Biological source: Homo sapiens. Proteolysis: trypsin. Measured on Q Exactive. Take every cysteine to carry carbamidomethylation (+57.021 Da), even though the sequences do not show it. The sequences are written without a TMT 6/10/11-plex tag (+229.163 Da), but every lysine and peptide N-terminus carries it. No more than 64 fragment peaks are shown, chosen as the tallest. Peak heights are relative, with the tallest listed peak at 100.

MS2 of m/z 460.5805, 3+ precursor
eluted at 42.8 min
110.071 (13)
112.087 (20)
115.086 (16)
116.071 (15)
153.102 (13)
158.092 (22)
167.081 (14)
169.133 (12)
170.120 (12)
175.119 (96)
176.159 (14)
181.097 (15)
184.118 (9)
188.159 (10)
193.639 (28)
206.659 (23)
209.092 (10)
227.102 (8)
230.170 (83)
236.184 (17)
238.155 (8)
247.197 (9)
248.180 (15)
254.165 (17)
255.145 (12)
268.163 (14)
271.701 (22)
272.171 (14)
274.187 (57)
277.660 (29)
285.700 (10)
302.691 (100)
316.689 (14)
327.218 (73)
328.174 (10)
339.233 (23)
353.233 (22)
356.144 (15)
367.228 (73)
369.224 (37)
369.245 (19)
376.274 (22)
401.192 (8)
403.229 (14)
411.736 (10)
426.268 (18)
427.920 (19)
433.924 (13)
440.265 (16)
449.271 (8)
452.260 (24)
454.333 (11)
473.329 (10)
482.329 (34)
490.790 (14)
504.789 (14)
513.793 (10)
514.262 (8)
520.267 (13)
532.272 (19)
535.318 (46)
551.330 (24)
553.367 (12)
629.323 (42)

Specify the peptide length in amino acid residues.
It has 9 residues.

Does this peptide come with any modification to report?
Yes. Reportable: phosphorylation on T4.

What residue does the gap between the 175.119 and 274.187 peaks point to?
The gap amounts to 99.068; the matching residue is valine (V) at residue mass 99.068.

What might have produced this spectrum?
RIAT(+79.97)PEEVR (0.99)

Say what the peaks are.
175.119,y1
230.170,tag ion
327.218,b4-98^2
274.187,y2
629.323,y5
482.329,b2-17
193.639,b1^2
158.092,y1-17
112.087,immonium R-17
427.920,precursor-98^3
532.272,y4
440.265,b6-98^2
356.144,int PEE
403.229,y3
504.789,b7-98^2
553.367,b3-17
285.700,b3^2
514.262,y4-18

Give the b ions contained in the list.
b1 and b3.

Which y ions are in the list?
y1, y2, y3, y4 and y5.

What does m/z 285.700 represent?
m/z 285.700 is assigned as b3^2, that is, the first 3 residues (RIA), charge 2+.

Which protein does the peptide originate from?
Bromodomain adjacent to zinc finger domain protein 2A (BAZ2A, Q9UIF9), residues 545 to 553.